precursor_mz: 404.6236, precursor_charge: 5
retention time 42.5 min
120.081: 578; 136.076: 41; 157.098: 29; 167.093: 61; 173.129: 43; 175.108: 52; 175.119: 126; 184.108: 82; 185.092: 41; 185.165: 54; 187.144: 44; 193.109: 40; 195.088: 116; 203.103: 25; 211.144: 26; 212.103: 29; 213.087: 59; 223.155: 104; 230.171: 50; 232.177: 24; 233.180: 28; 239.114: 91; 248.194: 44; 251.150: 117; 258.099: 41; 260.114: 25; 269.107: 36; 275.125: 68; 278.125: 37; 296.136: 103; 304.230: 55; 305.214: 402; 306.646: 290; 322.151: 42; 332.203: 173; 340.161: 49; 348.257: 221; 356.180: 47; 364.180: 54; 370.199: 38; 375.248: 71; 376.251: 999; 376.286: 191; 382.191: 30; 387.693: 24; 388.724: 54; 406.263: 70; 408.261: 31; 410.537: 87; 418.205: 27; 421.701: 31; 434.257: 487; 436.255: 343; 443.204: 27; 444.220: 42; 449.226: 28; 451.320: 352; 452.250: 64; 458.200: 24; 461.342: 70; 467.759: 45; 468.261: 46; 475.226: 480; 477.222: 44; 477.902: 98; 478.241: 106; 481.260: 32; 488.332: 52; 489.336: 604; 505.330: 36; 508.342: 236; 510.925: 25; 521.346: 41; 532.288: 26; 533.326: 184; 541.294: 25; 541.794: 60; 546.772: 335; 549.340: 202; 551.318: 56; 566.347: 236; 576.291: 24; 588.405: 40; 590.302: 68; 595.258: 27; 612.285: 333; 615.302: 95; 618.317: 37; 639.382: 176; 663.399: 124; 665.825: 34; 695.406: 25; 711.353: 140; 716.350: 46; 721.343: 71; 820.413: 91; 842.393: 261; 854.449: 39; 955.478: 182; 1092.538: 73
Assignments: 167.093 int(HG-CO), 175.108 int(TT-CO), 175.119 y(1)+, 185.092 int(TT-H2O), 195.088 int(HG), 203.103 int(TT), 223.155 int(HL-CO), 239.114 int(TH), 251.150 int(HL), 275.125 int(HH), 305.214 whole tag, 306.646 y(5)++, 322.151 int(TTH-H2O), 340.161 int(TTH), 348.257 a(1)+, 356.180 y(6)++, 376.251 b(1)+, 382.191 int(HLM), 410.537 y(10)+++, 418.205 y(3)+, 421.701 y(7)++, 444.220 y(11)+++, 458.200 y(4)-NH3+, 461.342 a(2)+, 475.226 y(4)+, 477.222 int(TTHH), 477.902 y(12)+++, 478.241 y(8)++, 481.260 int(HLMV), 489.336 b(2)+, 510.925 y(13)+++, 546.772 y(9)++, 588.405 b(3)+, 595.258 y(5)-NH3+, 612.285 y(5)+, 615.302 y(10)++, 665.825 y(11)++, 695.406 b(10)-H2O++, 711.353 y(6)+, 716.350 y(12)++, 842.393 y(7)+, 955.478 y(8)+, 1092.538 y(9)+
Proposed peptides:
1. (tmtpro)-ALVTTHHLMVHGNER [99%]
Formula: C81[13C]7H144N26[15N]2O24S
Bond coverage: 13 of 14
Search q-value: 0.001
Protein match: Clathrin coat assembly protein AP180 (Snap91, Q61548)
Protein positions: 78-92
Species: Mus musculus
Measured neutral mass: 2018.082 Da

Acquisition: Sample species: Mus musculus. Proteolytic enzyme: trypsin. Which fragmentation method? HCD.